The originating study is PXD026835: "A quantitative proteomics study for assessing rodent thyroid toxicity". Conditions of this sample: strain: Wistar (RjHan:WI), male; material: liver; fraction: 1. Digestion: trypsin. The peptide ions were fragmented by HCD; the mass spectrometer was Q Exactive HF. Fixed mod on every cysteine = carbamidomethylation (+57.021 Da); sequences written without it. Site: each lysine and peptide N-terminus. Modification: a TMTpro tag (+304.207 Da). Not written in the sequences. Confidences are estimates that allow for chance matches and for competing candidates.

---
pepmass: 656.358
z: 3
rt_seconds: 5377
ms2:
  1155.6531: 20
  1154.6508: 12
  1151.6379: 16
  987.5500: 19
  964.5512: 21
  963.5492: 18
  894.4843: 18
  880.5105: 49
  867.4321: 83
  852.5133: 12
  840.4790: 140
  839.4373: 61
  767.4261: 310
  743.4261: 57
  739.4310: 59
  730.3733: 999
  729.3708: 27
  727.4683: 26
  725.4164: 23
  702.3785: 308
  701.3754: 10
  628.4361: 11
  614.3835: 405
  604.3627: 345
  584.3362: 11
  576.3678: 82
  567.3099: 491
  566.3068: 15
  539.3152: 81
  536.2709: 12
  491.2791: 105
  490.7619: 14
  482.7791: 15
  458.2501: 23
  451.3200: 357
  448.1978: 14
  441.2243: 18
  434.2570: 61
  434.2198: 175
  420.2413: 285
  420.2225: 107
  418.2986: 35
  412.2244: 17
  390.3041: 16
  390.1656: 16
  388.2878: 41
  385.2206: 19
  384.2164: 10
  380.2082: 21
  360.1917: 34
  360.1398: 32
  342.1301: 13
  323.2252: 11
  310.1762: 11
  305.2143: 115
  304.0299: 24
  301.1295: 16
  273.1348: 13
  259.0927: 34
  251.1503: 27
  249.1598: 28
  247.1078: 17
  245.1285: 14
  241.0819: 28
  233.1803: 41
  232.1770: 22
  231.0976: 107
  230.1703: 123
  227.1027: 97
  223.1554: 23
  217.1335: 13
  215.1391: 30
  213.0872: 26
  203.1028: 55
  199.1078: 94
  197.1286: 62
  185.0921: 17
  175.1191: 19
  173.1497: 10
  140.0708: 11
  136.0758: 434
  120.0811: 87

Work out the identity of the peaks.
y1 (451.3200); y2 (614.3835); y3 (743.4261); y4 (840.4790); y5 (987.5500); b1 (420.2413); b2 (567.3099); b3 (730.3733); b4 (867.4321); b4 2+ (434.2198); b5 2+ (490.7619); y3-H2O (725.4164); a2 (539.3152); a3 (702.3785); a4 (839.4373); PE-CO internal (199.1078); FP-CO internal (217.1335); HL-CO internal (223.1554); PE internal (227.1027); FP internal (245.1285); HL internal (251.1503); YH-CO internal (273.1348); YH internal (301.1295); PEY internal (390.1656); FYH internal (448.1978); Imm-F (120.0811); Imm-Y (136.0758); whole tag (305.2143)

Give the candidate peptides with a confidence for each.
DFYHLFPEYK
Confidence in the match: 0.99
Other possibilities: none
Likely co-fragmented peptide: EGLYITEEIYK, 3+, precursor 656.04. Ions: b2 (491.2791); b3 (604.3627); y3 (727.4683); b4 (767.4261); b5 (880.5105)